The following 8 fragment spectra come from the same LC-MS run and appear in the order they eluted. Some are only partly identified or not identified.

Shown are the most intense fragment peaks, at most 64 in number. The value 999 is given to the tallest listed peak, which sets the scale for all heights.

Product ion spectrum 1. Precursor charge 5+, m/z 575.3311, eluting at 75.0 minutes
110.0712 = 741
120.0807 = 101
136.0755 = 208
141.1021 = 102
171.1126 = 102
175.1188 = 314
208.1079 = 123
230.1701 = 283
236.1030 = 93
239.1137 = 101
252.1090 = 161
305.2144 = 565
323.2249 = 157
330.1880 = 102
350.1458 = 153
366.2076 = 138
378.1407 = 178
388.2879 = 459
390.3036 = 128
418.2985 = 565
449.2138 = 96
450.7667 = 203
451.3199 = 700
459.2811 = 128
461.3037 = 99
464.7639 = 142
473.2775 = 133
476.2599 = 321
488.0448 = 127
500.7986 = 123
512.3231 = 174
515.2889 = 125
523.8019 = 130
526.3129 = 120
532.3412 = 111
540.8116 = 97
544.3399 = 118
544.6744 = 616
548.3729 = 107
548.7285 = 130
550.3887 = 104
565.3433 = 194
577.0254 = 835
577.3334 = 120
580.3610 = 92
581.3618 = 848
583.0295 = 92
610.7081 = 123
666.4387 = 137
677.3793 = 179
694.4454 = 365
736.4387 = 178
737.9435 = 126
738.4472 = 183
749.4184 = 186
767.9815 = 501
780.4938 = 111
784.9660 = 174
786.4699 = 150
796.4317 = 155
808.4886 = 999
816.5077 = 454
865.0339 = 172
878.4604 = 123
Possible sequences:
* [+304.2071]-LYINHTPPPLSK[+304.2071]S[+79.9663]K[+304.2071]ER: 0.50
* [+304.2071]-LYINHTPPPLS[+79.9663]K[+304.2071]SK[+304.2071]ER: 0.50
Same sequence; the site is what is uncertain.
Assignments for the first candidate: b4 at 808.4886, b2 at 581.3618, imm(H) at 110.0712, tag ion at 305.2144, b1 at 418.2985, y8-H3PO4²⁺ at 767.9815, y9-H3PO4²⁺ at 816.5077, b3 at 694.4454, y1 at 175.1188, imm(Y) at 136.0755, y10-H3PO4²⁺ at 865.0339, int NH at 252.1090, b5-NH3²⁺ at 464.7639, b5²⁺ at 473.2775, b6²⁺ at 523.8019, a1 at 390.3036, b6-NH3²⁺ at 515.2889, y9³⁺ at 577.3334, a4 at 780.4938, int HT at 239.1137

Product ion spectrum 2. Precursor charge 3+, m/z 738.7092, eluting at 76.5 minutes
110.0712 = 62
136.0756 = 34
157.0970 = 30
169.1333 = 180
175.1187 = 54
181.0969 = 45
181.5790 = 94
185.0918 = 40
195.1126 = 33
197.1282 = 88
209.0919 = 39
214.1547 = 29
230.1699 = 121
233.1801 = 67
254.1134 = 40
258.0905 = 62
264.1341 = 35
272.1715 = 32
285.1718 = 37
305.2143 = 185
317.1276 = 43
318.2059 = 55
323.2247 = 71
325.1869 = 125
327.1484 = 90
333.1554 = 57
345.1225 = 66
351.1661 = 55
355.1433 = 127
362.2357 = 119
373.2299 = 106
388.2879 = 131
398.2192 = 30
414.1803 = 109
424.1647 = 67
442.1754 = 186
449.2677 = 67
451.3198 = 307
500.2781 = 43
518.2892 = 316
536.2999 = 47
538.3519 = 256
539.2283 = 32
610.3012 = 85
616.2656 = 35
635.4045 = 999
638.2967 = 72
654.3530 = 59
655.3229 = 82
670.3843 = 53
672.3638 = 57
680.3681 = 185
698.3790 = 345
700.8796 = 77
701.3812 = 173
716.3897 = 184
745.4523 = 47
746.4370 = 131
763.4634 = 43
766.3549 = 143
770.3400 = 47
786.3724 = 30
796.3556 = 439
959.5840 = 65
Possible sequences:
* [+304.2071]-GSS[+79.9663]PTPPC[+57.0215]SPVQPSK[+304.2071]: 0.85
* [+304.2071]-GSSPT[+79.9663]PPC[+57.0215]SPVQPSK[+304.2071]: 0.15
Same sequence; the site is what is uncertain.
Assignments for the first candidate: y3 at 635.4045, b5-H2O at 796.3556, b3-H3PO4 at 518.2892, y1 at 451.3198, y2 at 538.3519, int PPC[+57.0215]S at 442.1754, tag ion at 305.2143, b5-H3PO4 at 716.3897, int PV-CO at 169.1333, y4-NH3 at 746.4370, int PPC[+57.0215] at 355.1433, int PVQ at 325.1869, b1 at 362.2357, y4-H2O²⁺ at 373.2299, int PV at 197.1282, y10²⁺ at 700.8796, int PPC[+57.0215]SPV at 638.2967, b2 at 449.2677, int PC[+57.0215]S at 345.1225, y6 at 959.5840, int PC[+57.0215] at 258.0905, y3²⁺ at 318.2059, y4-H2O at 745.4523, y4 at 763.4634, int SP at 185.0918, b3 at 616.2656, int PP at 195.1126, int PPC[+57.0215]SP at 539.2283, int SP-CO at 157.0970

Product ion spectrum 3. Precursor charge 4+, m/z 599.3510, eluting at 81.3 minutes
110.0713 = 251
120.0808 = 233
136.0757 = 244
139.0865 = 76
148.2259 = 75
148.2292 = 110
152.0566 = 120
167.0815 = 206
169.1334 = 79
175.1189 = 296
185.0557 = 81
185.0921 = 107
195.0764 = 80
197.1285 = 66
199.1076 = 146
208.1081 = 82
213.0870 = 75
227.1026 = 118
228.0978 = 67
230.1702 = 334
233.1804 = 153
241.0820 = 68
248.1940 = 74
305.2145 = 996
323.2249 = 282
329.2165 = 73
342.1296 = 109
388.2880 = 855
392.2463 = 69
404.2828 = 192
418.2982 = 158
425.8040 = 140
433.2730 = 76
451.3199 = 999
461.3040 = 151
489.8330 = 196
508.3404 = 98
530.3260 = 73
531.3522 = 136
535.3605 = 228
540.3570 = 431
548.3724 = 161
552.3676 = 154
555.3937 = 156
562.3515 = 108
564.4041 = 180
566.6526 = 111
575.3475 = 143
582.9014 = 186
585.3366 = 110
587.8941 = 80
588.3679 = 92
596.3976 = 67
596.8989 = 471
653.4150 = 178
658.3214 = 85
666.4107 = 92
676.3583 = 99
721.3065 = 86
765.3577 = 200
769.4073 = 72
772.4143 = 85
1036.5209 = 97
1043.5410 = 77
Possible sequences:
* [+304.2071]-IK[+304.2071]QTLPSS[+79.9663]PTTTK[+304.2071]: 0.65
* [+304.2071]-IK[+304.2071]QTLPS[+79.9663]SPTTTK[+304.2071]: 0.15
* [+304.2071]-IK[+304.2071]QTLPSSPT[+79.9663]TTK[+304.2071]: 0.15
* [+304.2071]-IK[+304.2071]QT[+79.9663]LPSSPTTTK[+304.2071]: 0.05
Same sequence; the site is what is uncertain.
Assignments for the first candidate: y1 at 451.3199, tag ion at 305.2145, b5²⁺ at 596.8989, b4²⁺ at 540.3570, b3²⁺ at 489.8330, y3 at 653.4150, b1 at 418.2982, y2 at 552.3676, b2²⁺ at 425.8040, b4-H2O²⁺ at 531.3522, b5-H2O²⁺ at 587.8941

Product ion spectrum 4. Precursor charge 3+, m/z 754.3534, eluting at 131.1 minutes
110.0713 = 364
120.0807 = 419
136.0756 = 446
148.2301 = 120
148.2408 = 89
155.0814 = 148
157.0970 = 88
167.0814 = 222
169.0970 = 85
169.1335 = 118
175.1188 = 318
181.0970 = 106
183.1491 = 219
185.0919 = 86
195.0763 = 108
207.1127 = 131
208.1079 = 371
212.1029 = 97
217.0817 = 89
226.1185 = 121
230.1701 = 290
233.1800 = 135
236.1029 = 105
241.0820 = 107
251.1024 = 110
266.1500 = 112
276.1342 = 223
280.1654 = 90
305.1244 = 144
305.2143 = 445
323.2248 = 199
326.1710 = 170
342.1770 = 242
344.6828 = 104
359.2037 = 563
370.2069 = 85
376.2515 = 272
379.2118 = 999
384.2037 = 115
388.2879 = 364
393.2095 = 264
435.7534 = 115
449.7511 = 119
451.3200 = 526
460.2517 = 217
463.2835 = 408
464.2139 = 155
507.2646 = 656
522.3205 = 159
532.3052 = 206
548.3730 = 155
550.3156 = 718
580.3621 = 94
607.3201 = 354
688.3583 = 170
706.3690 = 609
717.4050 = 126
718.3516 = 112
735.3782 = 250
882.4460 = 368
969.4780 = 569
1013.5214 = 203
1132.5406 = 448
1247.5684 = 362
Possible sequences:
* [+304.2071]-ASSSS[+79.9663]PLDYSFQFTPSR: 0.65
* [+304.2071]-ASSS[+79.9663]SPLDYSFQFTPSR: 0.30
Same sequence; the site is what is uncertain.
Assignments for the first candidate: b3 at 550.3156, b5-H3PO4 at 706.3690, y8 at 969.4780, y3 at 359.2037, y9 at 1132.5406, imm(Y) at 136.0756, tag ion at 305.2143, imm(F) at 120.0807, b2 at 463.2835, y7 at 882.4460, y10 at 1247.5684, y5 at 607.3201, y1 at 175.1188, b1 at 376.2515, y6 at 735.3782, y3-NH3 at 342.1770, int FQ at 276.1342, int PS-H2O at 167.0814, y4 at 460.2517, b3-H2O at 532.3052, int PLD at 326.1710, a3 at 522.3205, y6-NH3 at 718.3516, int YS at 251.1024, int PS-CO at 157.0970, int PS at 185.0919

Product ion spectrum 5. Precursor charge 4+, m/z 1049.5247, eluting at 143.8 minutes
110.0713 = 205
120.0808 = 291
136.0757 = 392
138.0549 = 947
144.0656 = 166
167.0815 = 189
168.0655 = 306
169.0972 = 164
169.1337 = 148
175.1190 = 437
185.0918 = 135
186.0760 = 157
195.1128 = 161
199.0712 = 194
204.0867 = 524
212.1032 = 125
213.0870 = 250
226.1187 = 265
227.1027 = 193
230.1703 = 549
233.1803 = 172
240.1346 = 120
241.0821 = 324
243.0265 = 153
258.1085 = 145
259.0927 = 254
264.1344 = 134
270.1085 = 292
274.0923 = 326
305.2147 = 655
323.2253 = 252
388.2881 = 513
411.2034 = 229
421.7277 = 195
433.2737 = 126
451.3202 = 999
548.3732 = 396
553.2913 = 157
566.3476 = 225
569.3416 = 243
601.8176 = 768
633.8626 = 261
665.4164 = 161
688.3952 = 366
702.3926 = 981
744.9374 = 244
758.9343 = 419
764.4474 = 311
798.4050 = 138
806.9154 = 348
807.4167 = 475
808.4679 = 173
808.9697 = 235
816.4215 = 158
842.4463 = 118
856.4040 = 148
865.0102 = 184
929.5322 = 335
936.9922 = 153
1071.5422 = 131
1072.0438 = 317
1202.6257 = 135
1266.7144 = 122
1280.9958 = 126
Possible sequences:
* [+304.2071]-GIK[+304.2071]DDEHIVLEPGDLFPPFS[+79.9663]PPPS[+79.9663]PRGEVER: 0.90
Assignments: b7²⁺ at 702.3926, y11-H3PO4²⁺ at 601.8176, tag ion at 305.2147, y1 at 175.1190, b8²⁺ at 758.9343, b11²⁺ at 929.5322, int PGD at 270.1085, imm(F) at 120.0808, b6²⁺ at 633.8626, b5²⁺ at 569.3416, b9²⁺+i at 808.9697, imm(H) at 110.0713, y7²⁺ at 421.7277, b10²⁺ at 865.0102, b9²⁺ at 808.4679, y10-H3PO4²⁺ at 553.2913, y11-H3PO4 at 1202.6257, b6 at 1266.7144, y7 at 842.4463

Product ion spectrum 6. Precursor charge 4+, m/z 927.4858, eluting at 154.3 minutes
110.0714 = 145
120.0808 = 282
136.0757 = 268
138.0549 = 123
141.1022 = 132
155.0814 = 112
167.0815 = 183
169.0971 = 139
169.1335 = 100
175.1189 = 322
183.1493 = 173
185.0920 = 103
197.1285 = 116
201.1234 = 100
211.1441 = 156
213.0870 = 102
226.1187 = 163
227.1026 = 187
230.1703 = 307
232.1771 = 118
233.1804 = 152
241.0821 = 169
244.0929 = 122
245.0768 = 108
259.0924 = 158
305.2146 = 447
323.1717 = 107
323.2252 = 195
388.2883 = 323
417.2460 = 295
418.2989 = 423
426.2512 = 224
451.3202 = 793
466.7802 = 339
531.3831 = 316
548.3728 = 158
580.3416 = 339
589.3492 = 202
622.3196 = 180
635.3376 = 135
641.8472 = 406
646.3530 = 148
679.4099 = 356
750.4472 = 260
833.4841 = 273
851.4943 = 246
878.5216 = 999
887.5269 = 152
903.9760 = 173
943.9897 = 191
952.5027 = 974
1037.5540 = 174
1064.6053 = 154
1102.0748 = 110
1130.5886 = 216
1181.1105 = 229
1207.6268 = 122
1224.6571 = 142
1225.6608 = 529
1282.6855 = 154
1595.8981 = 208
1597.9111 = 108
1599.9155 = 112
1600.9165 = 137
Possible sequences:
* [+304.2071]-FGAVATVNLATGEGLPPLGAADGALGPGSRES[+79.9663]TLR: 0.40
* [+304.2071]-FGAVATVNLATGEGLPPLGAADGALGPGS[+79.9663]RESTLR: 0.30
* [+304.2071]-FGAVATVNLATGEGLPPLGAADGALGPGSREST[+79.9663]LR: 0.20
Same sequence; the site is what is uncertain.
Assignments for the first candidate: y20-H3PO4²⁺ at 952.5027, y12-H3PO4 at 1225.6608, tag ion at 305.2146, y13-H3PO4²⁺ at 641.8472, b4 at 679.4099, b3 at 580.3416, y1 at 175.1189, imm(F) at 120.0808, b6-H2O at 833.4841, b5 at 750.4472, b6 at 851.4943, y25-H3PO4²⁺ at 1181.1105, y24-H3PO4²⁺ at 1130.5886, y22-H3PO4²⁺ at 1037.5540, y19-H3PO4²⁺ at 903.9760, y13-H3PO4 at 1282.6855, b8 at 1064.6053, int GEG at 244.0929, y23-H3PO4²⁺ at 1102.0748

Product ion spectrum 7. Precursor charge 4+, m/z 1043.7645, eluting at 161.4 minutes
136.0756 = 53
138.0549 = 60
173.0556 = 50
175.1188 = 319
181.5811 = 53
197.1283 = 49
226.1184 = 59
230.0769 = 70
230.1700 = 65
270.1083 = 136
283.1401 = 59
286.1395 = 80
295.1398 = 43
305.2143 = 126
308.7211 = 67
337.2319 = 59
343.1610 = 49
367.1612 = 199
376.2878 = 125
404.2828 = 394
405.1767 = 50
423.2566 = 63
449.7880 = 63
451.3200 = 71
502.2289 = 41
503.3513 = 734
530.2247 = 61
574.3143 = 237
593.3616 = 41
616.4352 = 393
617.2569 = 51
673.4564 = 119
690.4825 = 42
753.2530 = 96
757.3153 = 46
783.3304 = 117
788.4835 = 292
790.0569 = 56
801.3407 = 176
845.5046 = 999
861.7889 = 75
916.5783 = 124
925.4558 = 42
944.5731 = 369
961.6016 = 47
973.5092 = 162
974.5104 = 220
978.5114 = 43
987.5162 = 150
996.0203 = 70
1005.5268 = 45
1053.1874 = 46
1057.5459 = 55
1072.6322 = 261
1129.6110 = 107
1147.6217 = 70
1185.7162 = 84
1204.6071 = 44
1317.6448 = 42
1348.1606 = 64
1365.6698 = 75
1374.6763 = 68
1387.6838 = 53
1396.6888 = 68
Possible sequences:
* [+304.2071]-VVLGDGVQLPPGDYSTT[+79.9663]PGGTLFSTT[+79.9663]PGGTRIIYDR: 0.20
* [+304.2071]-VVLGDGVQLPPGDYSTT[+79.9663]PGGTLFS[+79.9663]TTPGGTRIIYDR: 0.10
* [+304.2071]-VVLGDGVQLPPGDYSTT[+79.9663]PGGT[+79.9663]LFSTTPGGTRIIYDR: 0.10
* [+304.2071]-VVLGDGVQLPPGDYS[+79.9663]TTPGGTLFSTT[+79.9663]PGGTRIIYDR: 0.05
* other: 0.55
Same sequence; the site is what is uncertain.
Assignments for the first candidate: b6 at 845.5046, b2 at 503.3513, b1 at 404.2828, b3 at 616.4352, b7 at 944.5731, y1 at 175.1188, b5 at 788.4835, b8 at 1072.6322, y10²⁺ at 574.3143, int PPGD at 367.1612, int PGD at 270.1083, tag ion at 305.2143, a1 at 376.2878, a7 at 916.5783, b4 at 673.4564, y10-H2O at 1129.6110, b9 at 1185.7162, int LGD at 286.1395, int GDG at 230.0769, y19-H3PO4²⁺ at 996.0203, y10 at 1147.6217, int PPGDY at 530.2247, imm(Y) at 136.0756, int PPGDYS at 617.2569, int GD at 173.0556, int LGDG at 343.1610

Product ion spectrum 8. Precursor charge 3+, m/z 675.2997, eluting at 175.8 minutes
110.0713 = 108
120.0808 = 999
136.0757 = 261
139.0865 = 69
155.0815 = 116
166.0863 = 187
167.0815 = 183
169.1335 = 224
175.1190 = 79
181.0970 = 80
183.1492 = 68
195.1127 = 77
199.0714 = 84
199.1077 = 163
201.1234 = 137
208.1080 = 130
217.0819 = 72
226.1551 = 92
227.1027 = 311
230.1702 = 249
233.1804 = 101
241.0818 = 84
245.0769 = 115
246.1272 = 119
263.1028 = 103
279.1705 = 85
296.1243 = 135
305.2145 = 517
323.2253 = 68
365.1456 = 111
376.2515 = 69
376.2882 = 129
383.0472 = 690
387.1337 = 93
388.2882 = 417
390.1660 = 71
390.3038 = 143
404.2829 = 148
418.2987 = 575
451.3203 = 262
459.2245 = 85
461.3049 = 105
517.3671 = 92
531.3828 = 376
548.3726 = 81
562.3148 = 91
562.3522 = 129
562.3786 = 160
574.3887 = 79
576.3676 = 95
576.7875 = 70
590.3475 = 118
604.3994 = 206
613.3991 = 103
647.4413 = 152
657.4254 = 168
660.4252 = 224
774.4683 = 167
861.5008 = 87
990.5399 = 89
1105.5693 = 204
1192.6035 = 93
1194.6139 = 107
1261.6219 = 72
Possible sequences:
* [+304.2071]-ILENSEDSS[+79.9663]PEC[+57.0215]LF: 0.98
Assignments: imm(F) at 120.0808, b1 at 418.2987, tag ion at 305.2145, b2 at 531.3828, b3 at 660.4252, b7 at 1105.5693, y1 at 166.0863, b4 at 774.4683, a1 at 390.3038, int PEC[+57.0215] at 387.1337, b8 at 1192.6035, b6 at 990.5399, b5 at 861.5008, y2 at 279.1705, b9-H3PO4 at 1261.6219

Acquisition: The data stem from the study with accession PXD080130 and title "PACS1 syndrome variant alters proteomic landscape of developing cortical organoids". The specimen is from Homo sapiens. Organoids were sonicated and digested with trypsin on S-Traps, then labelled in five TMTpro 16-plexes with a pooled reference channel. Peptides were split for high-pH reverse-phase fractionation (8 fractions) and Fe-NTA phosphopeptide enrichment (5 fractions), then analysed on an Orbitrap Fusion Lumos. Sample conditions: material: cortical organoids. Proteins were proteolysed with trypsin. MS2 spectra: HCD, acquired on Orbitrap Fusion Lumos.